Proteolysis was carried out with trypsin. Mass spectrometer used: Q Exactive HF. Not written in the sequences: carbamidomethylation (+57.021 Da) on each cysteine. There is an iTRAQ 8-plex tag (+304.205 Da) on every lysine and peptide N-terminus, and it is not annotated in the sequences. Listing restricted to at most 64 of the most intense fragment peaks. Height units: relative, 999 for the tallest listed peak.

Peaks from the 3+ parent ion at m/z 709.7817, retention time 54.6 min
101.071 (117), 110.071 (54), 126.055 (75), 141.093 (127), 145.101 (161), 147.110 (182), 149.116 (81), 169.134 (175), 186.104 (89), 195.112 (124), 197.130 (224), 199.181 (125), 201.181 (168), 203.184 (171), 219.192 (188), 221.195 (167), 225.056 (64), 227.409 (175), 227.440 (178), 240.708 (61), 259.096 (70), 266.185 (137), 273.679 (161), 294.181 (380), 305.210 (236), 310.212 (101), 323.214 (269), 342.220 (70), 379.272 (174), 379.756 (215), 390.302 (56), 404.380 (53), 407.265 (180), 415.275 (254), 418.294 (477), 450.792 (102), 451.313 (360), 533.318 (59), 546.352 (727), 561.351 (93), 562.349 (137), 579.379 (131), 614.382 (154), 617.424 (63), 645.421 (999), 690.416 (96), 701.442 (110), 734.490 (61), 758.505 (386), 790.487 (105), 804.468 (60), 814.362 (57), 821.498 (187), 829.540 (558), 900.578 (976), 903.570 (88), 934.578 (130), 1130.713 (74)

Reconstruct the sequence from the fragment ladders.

Precursor m/z 709.7817 at 3+ works out to 2126.323 Da neutral mass.

y fragments, read from the C-terminus, starting with one water and one proton (19.018):
y1 451.313: +432.295 = K(+304.21)
y2 579.379: +128.066 = Q
y4 821.498: +242.119 = possibly E + L/I, or N + Q (order not shown)
y5 934.578: +113.080 = L/I
y7 1130.713: +196.135 = possibly P + V (order not shown)
Intact peptide (MH+) less the final y ion: 996.62 = a gap, not read here

b series, read from the N-terminus, starting from a proton (1.007):
b1 418.294: +417.287 = L/I with the terminal +304.21
b2 546.352: +128.058 = Q
b3 645.421: +99.069 = V
b4 758.505: +113.084 = L/I
b5 829.540: +71.035 = A
b6 900.578: +71.038 = A

Across the two ladders, b 900.578 to the complement of y 1130.713: 97.05 = P

These steps get as far as LQVLAAP[196.135]L[242.119]QK, leaving the gaps open. L is written for L/I.

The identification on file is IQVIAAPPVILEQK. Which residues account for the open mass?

PV weighs 196.121, for the gap of 196.135.
LE weighs 242.127, for the gap of 242.119.
Its calculated mass is 2126.329 Da, and the precursor gives 2126.323.

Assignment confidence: 99%
Matched peaks: 451.313 y1 +K, 579.379 y2 +Q, 821.498 y4 +LE, 934.578 y5 +I, 1130.713 y7 +PV, 614.382 y8^2 +P, 418.294 b1 +I, 546.352 b2 +Q, 645.421 b3 +V, 758.505 b4 +I, 829.540 b5 +A, 900.578 b6 +A, 562.349 y2-NH3, 804.468 y4-NH3, 390.302 a1, 617.424 a3, 169.134 int PV-CO, 195.112 int PP, 197.130 int PV, 294.181 int PPV, 310.212 int PVI, 407.265 int PPVI, 101.071 Imm-Q, 305.210 intact tag